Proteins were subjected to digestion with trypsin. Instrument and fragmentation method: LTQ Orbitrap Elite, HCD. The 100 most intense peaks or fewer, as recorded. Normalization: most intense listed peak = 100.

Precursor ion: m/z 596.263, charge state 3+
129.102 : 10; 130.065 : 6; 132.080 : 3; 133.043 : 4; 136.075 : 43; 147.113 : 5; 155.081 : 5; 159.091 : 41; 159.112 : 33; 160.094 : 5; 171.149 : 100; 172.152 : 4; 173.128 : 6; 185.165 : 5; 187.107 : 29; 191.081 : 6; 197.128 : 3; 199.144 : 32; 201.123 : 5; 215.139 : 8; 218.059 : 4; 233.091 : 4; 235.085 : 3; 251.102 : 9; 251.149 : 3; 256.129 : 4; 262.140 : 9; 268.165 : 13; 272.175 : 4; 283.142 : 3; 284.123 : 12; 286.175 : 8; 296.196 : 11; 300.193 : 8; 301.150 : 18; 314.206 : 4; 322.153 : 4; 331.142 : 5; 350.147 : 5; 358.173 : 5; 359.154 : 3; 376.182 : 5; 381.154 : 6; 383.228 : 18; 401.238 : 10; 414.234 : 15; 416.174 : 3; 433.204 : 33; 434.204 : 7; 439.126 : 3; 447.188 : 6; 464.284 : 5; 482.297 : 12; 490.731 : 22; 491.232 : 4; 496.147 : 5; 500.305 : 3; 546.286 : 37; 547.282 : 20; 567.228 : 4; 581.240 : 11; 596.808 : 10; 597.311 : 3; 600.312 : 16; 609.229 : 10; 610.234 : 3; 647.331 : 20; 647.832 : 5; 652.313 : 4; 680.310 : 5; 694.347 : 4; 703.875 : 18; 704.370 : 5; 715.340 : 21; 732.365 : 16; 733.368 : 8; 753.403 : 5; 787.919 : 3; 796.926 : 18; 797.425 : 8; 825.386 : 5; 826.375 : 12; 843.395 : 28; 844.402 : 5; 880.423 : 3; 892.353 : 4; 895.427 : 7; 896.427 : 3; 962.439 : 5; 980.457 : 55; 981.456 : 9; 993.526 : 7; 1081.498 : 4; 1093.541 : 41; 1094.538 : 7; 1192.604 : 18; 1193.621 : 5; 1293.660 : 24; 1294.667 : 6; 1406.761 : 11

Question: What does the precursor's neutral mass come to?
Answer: 1785.767 Da; that is (m/z − 1.00728) times 3.

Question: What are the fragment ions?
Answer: 147.113: y1+ | 262.140: y2+ | 376.182: y3+ | 433.204: y4+ | 546.286: y5+ | 732.365: y6+ | 895.427: y7+ | 1081.498: y9+ | 439.126: b3+ | 496.147: b4+ | 609.229: b5+ | 892.353: b8+ | 129.102: y1-H2O+ | 358.173: y3-H2O+ | 359.154: y3-NH3+ | 416.174: y4-NH3+ | 715.340: y6-NH3+ | 251.102: a2+ | 581.240: a5+ | 268.165: GLP internal | 284.123: PGE internal | 331.142: C[+57.0215]GL internal | 447.188: PGEY internal | 133.043: imm(C(cam)) | 136.075: imm(Y) | 159.091: imm(W) | 160.094: imm(W) isotope | 434.204: y4+ isotope | 610.234: b5+ isotope | 733.368: y6+ isotope | 896.427: y7+ isotope

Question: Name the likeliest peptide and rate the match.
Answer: N[+0.9840]YC[+57.0215]GLPGEYWLGNDK
Chance of being right: 99%

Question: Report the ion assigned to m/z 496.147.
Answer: Peak m/z 496.147 -> b4+: the first 4 residues (NYCG), charge 1+.